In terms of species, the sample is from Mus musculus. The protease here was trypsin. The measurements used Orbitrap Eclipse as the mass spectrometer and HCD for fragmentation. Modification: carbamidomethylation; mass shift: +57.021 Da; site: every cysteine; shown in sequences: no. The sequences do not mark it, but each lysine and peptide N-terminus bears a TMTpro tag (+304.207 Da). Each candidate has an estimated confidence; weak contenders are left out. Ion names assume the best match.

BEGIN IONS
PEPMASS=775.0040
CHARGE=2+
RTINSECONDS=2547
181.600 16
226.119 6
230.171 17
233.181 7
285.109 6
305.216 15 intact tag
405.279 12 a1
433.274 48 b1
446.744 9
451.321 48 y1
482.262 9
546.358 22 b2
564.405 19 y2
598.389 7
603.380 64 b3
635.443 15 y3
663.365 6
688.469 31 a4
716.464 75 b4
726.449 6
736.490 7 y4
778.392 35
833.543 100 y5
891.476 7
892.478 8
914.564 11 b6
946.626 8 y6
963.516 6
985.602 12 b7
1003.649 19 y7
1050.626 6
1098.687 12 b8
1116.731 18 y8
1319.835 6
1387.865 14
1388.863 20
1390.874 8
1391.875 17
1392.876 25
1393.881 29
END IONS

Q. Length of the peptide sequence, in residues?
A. The peptide has 9 residues.

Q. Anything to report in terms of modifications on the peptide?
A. No, there is none to report.

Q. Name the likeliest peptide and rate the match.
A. QLGLPTALK (confidence 99%)